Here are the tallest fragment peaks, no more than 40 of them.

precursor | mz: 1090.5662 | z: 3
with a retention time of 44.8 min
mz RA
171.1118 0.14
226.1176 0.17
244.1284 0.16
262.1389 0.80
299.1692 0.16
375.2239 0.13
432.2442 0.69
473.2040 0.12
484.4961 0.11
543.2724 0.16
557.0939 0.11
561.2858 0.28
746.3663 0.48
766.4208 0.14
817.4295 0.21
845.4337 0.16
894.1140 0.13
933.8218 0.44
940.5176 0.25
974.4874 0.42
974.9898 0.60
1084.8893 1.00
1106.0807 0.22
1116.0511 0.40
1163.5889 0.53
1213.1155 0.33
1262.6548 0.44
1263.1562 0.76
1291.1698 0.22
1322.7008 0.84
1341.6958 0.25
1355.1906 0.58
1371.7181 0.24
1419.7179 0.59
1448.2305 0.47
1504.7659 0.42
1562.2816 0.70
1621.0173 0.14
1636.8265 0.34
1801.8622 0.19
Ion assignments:
171.1118	b2
244.1284	y2-18
262.1389	y2
299.1692	b3
375.2239	y3
432.2442	y4
543.2724	y5-18
561.2858	y5
746.3663	y7
817.4295	y15^2
845.4337	y8
940.5176	b9
974.4874	y18^2
974.9898	y18^2 isotope
1084.8893	parent-17^3
1106.0807	b21^2
1116.0511	y21^2
1163.5889	b22^2
1213.1155	b23^2
1262.6548	b24^2
1263.1562	b24^2 isotope
1291.1698	b25^2
1322.7008	b13
1355.1906	b26^2
1371.7181	y13
1419.7179	b27^2
1448.2305	b28^2
1504.7659	b29^2
1562.2816	b30^2
1636.8265	b16
Best candidate: VAQGDLTVRVPADNAEYVGVRDVVGQEGLDK
Chance of being right: 0.99
Mods: none
Chemical formula: C140H229N41O49
Calculated mass: 3268.6688 Da
Error: +2.4 ppm
Residues the ladder does not order: V1-A2, G4-R9, P11-D13, N14-E16, Y17-V18, G19-R21

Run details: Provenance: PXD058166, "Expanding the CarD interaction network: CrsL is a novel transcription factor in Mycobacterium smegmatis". Sample: Mycolicibacterium smegmatis. Sample conditions: material: cells; genotype: CarD-FLAG; treatment: anhydrotetracycline induction; dose: 1 ng/mL anhydrotetracycline; time: exponential phase (6 h); medium: Middlebrook 7H9 with 0.2% glycerol and 0.05% Tween 80; extract: anti-FLAG immunoprecipitation eluate. For digestion, trypsin was used. The peptide ions were fragmented by HCD; the mass spectrometer was Orbitrap Fusion Lumos.